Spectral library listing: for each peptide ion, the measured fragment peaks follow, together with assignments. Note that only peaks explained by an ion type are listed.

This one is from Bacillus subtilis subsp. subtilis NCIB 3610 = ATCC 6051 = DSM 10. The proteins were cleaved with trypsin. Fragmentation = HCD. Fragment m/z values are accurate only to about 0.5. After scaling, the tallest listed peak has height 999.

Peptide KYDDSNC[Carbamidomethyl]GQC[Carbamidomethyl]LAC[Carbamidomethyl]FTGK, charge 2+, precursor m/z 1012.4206
204.15 / 560 = y2
274.13 / 170 = b2-18
292.13 / 159 = b2
305.13 / 999 = y3
379.23 / 179 = a3
390.02 / 178 = b3-17
407.12 / 535 = b3
452.14 / 348 = y4
522.15 / 350 = b4
523.10 / 100 = b4 M+1
612.15 / 953 = y5
683.27 / 667 = y6
723.26 / 146 = b6
796.32 / 258 = y7
866.22 / 97 = b7-17
956.40 / 202 = y8
1003.81 / 366 = precursor-18^2+
1068.27 / 270 = b9
Match confidence: almost certain, 99%

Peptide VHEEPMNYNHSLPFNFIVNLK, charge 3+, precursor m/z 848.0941
209.09 / 239 = a2
237.19 / 999 = b2 or y4^2+
260.12 / 150 = y2
366.17 / 400 = b3
367.12 / 118 = b3 M+1
374.28 / 267 = y3
473.27 / 274 = y4
474.37 / 94 = y4 M+1
495.21 / 274 = b4
496.21 / 89 = b4 M+1
602.93 / 89 = y10^2+
626.47 / 107 = b10^2+
660.95 / 137 = b11-18^2+
670.04 / 119 = b11^2+
726.66 / 86 = b12^2+ or y18^3+
905.45 / 74 = b15^2+
1024.78 / 139 = y17^2+
1091.51 / 335 = y9
Match confidence: almost certain, 99%

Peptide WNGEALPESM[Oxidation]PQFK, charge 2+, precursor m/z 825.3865
283.13 / 188 = b2-18
284.05 / 657 = b2-17
294.17 / 293 = y2
301.11 / 492 = b2
341.14 / 255 = b3-17
358.10 / 269 = b3
470.14 / 346 = b4-17
519.21 / 999 = y4
541.17 / 402 = b5-17
558.21 / 167 = b5
654.27 / 243 = b6-17
671.41 / 203 = b6
962.37 / 186 = y8-17
979.27 / 762 = y8
Match confidence: almost certain, 99%

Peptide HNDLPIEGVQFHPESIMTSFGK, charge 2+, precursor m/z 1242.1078
204.14 / 69 = y2
224.16 / 49 = a2
235.09 / 113 = b2-17
252.22 / 397 = b2
349.14 / 171 = b3-18
351.18 / 148 = y3
367.17 / 705 = b3
368.08 / 178 = b3 M+1
438.11 / 253 = y4
439.10 / 88 = y4 M+1
462.09 / 67 = b4-18
480.15 / 999 = b4
481.19 / 361 = b4 M+1
539.14 / 230 = y5
540.19 / 96 = y5 M+1
577.19 / 93 = b5
670.30 / 184 = y6
671.14 / 87 = y6 M+1
690.26 / 145 = b6
691.32 / 79 = b6 M+1
791.42 / 52 = a7
819.37 / 194 = b7
820.20 / 98 = b7 M+1
870.24 / 87 = y8
871.40 / 50 = y8 M+1
975.39 / 102 = b9
976.46 / 73 = b9 M+1
1002.47 / 117 = y18^2+
1059.30 / 245 = y19^2+
1096.45 / 390 = y10
1103.46 / 69 = b10
1104.47 / 60 = b10 M+1
1173.70 / 76 = y21^2+
Match confidence: almost certain, 99%